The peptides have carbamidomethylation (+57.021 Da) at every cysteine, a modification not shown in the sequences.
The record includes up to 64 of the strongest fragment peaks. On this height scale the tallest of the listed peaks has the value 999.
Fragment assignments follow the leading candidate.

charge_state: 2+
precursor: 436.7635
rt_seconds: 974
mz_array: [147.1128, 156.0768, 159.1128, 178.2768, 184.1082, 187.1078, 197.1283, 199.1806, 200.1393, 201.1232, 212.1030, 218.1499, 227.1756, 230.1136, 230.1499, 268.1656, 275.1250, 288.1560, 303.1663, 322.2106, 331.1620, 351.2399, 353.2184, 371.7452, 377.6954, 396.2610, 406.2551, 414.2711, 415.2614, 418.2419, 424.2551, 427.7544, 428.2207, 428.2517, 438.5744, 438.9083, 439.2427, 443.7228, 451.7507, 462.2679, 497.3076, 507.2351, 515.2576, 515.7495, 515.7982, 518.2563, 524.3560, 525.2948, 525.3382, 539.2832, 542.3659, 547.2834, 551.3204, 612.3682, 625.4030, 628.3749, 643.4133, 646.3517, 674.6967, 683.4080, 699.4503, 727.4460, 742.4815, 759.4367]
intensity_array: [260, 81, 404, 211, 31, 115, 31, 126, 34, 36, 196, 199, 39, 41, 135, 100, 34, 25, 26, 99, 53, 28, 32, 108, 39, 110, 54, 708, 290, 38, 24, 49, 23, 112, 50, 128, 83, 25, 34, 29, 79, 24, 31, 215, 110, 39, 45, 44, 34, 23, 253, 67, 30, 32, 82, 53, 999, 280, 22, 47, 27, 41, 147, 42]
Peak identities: 147.1128 -> y1+, 218.1499 -> y2+, 414.2711 -> y4+, 542.3659 -> y5+, 643.4133 -> y6+, 322.2106 -> y6++, 742.4815 -> y7+, 371.7452 -> y7++, 230.1136 -> b2+, 331.1620 -> b3+, 200.1393 -> y2-H2O+, 201.1232 -> y2-NH3+, 396.2610 -> y4-H2O+, 525.3382 -> y5-NH3+, 625.4030 -> y6-H2O+, 212.1030 -> b2-H2O+, 539.2832 -> b5-NH3+, 303.1663 -> a3+, 427.7544 -> precursor-H2O++, 428.2517 -> precursor-NH3++, 197.1283 -> PV internal, 230.1499 -> TK internal, 268.1656 -> PVA internal
Interpretation: (carb)-SVTKPVAK
Certainty: high
PTMs: carbamylation on the N-terminus
Backbone bonds with an ion: 6 of 7
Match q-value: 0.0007
Observed mass: 871.512 Da

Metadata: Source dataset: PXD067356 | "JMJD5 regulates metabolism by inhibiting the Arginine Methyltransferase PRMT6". Organisms in this study: Homo sapiens and Mus musculus. Recorded for this sample: genotype: JMJD5 catalytically dead mutant. The protease used was trypsin. Which instrument and fragmentation? Orbitrap Fusion Lumos and HCD.